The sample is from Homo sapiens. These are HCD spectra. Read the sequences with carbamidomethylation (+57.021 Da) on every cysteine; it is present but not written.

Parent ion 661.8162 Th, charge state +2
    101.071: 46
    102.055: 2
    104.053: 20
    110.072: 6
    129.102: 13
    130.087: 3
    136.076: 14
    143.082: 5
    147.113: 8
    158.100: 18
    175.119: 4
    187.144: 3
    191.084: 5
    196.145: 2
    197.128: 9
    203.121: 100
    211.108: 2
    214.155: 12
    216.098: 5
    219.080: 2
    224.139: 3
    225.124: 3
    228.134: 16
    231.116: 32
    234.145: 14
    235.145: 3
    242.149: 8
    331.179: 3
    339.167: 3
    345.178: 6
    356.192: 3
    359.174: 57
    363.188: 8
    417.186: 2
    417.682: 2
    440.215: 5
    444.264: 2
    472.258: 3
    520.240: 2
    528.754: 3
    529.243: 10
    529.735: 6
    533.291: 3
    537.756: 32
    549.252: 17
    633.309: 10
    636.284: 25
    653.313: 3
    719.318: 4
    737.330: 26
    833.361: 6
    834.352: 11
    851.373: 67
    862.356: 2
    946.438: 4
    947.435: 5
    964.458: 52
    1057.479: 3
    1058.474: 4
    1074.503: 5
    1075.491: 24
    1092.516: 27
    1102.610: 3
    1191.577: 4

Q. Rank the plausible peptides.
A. MVQINTSGEESK
ID confidence: very high, 99%
Alternatives: none

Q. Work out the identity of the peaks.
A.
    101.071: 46 [Imm-Q]
    102.055: 2 [Imm-E]
    104.053: 20 [Imm-M]
    110.072: 6 [unknown]
    129.102: 13 [y1-H2O]
    130.087: 3 [y1-NH3]
    136.076: 14 [unknown]
    143.082: 5 [unknown]
    147.113: 8 [y1]
    158.100: 18 [unknown]
    175.119: 4 [unknown]
    187.144: 3 [unknown]
    191.084: 5 [unknown]
    196.145: 2 [unknown]
    197.128: 9 [unknown]
    203.121: 100 [a2]
    211.108: 2 [unknown]
    214.155: 12 [internal-QI-CO]
    216.098: 5 [internal-NT]
    219.080: 2 [unknown]
    224.139: 3 [unknown]
    225.124: 3 [unknown]
    228.134: 16 [internal-VQ]
    231.116: 32 [b2]
    234.145: 14 [y2]
    235.145: 3 [unknown]
    242.149: 8 [internal-QI]
    331.179: 3 [a3]
    339.167: 3 [unknown]
    345.178: 6 [y3-H2O]
    356.192: 3 [internal-QIN]
    359.174: 57 [b3]
    363.188: 8 [y3]
    417.186: 2 [y8-H2O(2+)]
    417.682: 2 [y8-NH3(2+)]
    440.215: 5 [unknown]
    444.264: 2 [a4]
    472.258: 3 [b4]
    520.240: 2 [unknown]
    528.754: 3 [unknown]
    529.243: 10 [unknown]
    529.735: 6 [unknown]
    533.291: 3 [unknown]
    537.756: 32 [y10-H2O(2+)]
    549.252: 17 [y5]
    633.309: 10 [unknown]
    636.284: 25 [y6]
    653.313: 3 [unknown]
    719.318: 4 [y7-H2O]
    737.330: 26 [y7]
    833.361: 6 [y8-H2O]
    834.352: 11 [y8-NH3]
    851.373: 67 [y8]
    862.356: 2 [unknown]
    946.438: 4 [y9-H2O]
    947.435: 5 [y9-NH3]
    964.458: 52 [y9]
    1057.479: 3 [unknown]
    1058.474: 4 [unknown]
    1074.503: 5 [y10-H2O]
    1075.491: 24 [y10-NH3]
    1092.516: 27 [y10]
    1102.610: 3 [unknown]
    1191.577: 4 [y11]

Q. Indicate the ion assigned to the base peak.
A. What appears at m/z 203.121 is a2, namely the first 2 residues (MV), charge 1+, minus CO.

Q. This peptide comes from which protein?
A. Pyridoxal phosphate homeostasis protein (PLPBP, O94903), residues 142 to 153.